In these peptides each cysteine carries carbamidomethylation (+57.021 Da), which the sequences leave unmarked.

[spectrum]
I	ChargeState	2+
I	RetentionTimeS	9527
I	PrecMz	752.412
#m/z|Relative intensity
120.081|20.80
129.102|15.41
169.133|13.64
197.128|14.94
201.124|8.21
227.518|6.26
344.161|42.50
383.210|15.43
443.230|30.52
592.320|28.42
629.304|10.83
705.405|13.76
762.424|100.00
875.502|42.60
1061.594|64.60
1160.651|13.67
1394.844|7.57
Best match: (+27.99)-AFPVWLGIGFGVGR, probability 40%
What each peak is:
120.081,imm(F)
169.133,int. PV-CO
197.128,int. PV
344.161,b(3)
383.210,int. PVW
443.230,b(4)
592.320,y(6)
629.304,b(5)
705.405,y(7)
762.424,y(8)
875.502,y(9)
1061.594,y(10)
1160.651,y(11)

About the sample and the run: The sample comes from Saccharomyces cerevisiae. Mitochondria solubilised in digitonin for blue-native PAGE slices, or in Laemmli buffer for SDS-PAGE sections; in-gel tryptic digestion; nano-LC C18 reversed phase; Orbitrap Exploris 480, positive mode, data-dependent HCD MS/MS, label-free. Sample details: material: mitochondria. The protease here was trypsin. Which instrument? Orbitrap Exploris 480.